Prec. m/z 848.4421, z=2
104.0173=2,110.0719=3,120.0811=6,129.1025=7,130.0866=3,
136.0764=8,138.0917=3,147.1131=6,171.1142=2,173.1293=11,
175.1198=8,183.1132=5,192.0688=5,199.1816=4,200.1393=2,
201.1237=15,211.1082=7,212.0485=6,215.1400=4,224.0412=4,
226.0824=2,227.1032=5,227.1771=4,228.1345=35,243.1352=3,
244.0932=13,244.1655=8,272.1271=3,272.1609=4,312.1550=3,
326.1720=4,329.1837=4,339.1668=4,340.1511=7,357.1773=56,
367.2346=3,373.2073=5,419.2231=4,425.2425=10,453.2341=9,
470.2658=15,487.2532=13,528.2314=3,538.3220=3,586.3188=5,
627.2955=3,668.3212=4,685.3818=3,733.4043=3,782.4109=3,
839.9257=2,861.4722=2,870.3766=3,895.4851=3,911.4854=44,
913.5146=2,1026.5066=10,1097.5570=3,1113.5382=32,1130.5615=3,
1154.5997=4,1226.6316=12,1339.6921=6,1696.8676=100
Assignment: not identified
Observed mass: 1694.870 Da

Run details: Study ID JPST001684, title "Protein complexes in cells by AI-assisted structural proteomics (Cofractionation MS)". Sample origin: Bacillus subtilis subsp. subtilis str. 168. The study maps protein–protein interactions in Bacillus subtilis by combining in-cell crosslinking MS, co-fractionation MS and AlphaFold-Multimer structure prediction. In this co-fractionation dataset, lysates of cells crosslinked in vivo with DSSO and of untreated cells (three replicates each) were separated by size exclusion chromatography and fractions analysed by label-free LC-MS/MS to compare co-elution profiles. Experimental condition: strain: 168. The peptides result from digestion with trypsin. Instrument = Q Exactive.